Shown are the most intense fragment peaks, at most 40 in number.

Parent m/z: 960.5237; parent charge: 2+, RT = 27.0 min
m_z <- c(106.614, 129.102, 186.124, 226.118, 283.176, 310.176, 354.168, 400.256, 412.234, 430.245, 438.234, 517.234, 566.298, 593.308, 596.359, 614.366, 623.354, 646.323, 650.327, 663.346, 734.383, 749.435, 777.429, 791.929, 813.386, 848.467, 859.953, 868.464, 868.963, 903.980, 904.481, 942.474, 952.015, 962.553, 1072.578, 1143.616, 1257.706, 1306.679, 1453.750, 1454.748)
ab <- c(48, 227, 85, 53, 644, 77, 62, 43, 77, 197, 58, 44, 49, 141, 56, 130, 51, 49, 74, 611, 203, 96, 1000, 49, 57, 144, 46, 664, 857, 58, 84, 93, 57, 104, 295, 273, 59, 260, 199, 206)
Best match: LAPGKFYALPQAPQQYK [confident]
Mods: none | Precursor error: +1.2 ppm | Intensity explained: 93% | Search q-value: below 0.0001 | From protein: Aspartate--tRNA(Asp/Asn) ligase (aspS, B2UKU7) | Position in protein: 191-207 | Species: Akkermansia muciniphila | Residues the ladder does not order: P3-K5, L9-Q11, Y16-K17
Annotation:
310.176,y2
438.234,y3
566.298,y4
663.346,y5
734.383,y6
1072.578,y9
1143.616,y10
1306.679,y11
1453.750,y12
868.464,y15^2
903.980,y16^2
614.366,b6
777.429,b7
848.467,b8
1257.706,b12
129.102,y1-H2O
646.323,y5-NH3
942.474,y8-NH3
859.953,y15-NH3^2
596.359,b6-H2O
749.435,a7
952.015,prec-NH3^2
186.124,int(GK)
226.118,int(PQ)
283.176,int(PGK)
430.245,int(PGKF)
593.308,int(PGKFY)
650.327,int(PQAPQQ)
868.963,y15^2 M+1
904.481,y16^2 M+1
1454.748,y12 M+1

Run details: Species: Akkermansia muciniphila ATCC BAA-835. Experimental condition: strain: MucT (ATCC BAA-835); material: cells; medium: basal medium; treatment: vehicle control; time: 21 h. Digestion of the proteins employed trypsin. Precursors were fragmented using HCD; instrument: Orbitrap Exploris 480.